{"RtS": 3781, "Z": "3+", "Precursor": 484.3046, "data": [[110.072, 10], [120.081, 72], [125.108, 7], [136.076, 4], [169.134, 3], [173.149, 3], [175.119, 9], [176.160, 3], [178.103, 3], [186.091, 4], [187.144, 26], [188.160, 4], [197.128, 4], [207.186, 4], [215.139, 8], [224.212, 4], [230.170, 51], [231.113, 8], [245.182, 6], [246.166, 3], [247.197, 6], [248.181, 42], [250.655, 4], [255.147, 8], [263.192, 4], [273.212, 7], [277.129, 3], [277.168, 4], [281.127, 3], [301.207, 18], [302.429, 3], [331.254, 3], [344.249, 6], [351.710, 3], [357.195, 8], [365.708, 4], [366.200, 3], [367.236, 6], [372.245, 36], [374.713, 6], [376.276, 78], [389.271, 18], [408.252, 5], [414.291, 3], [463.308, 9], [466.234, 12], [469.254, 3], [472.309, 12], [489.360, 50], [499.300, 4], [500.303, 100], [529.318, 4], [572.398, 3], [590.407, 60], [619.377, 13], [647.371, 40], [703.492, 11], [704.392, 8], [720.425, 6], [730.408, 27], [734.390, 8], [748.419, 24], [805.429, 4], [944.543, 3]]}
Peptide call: (+229.16)-AAQFTITLK(+229.16) [near certain]
PTMs: a TMT 6/10/11-plex tag on the N-terminus and a TMT 6/10/11-plex tag on K9
Elemental formula: C62[13C]8H117N13[15N]2O17
Monoisotopic mass: 1449.8961 Da
Precursor mass error: -2.8 ppm
Matched intensity: 72%
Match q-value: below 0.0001
Observed mass: 1449.892 Da
Order taken from the database: none
Fragment annotation: 376.276 (y1); 489.360 (y2); 245.182 (y2^2); 590.407 (y3); 703.492 (y4); 301.207 (b1); 372.245 (b2); 500.303 (b3); 647.371 (b4); 748.419 (b5); 572.398 (y3-18); 730.408 (b5-18); 944.543 (b7-18); 273.212 (a1); 344.249 (a2); 472.309 (a3); 619.377 (a4); 720.425 (a5); 187.144 (int. TI-28); 197.128 (int. TI-18); 215.139 (int. TI); 120.081 (imm. F); 230.170 (cleaved tag)

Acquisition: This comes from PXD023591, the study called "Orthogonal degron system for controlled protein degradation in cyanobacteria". Taxon: Synechococcus elongatus PCC 7942 = FACHB-805. Conditions of this sample: strain: PCC 7942; method: TMT labelling, nanoLC-MS/MS Q Exactive HF-X, HCD DDA; mixed conditions: uninduced, 2 h induced, 4 h induced degron system (3 replicates each). Protein digestion was performed with trypsin.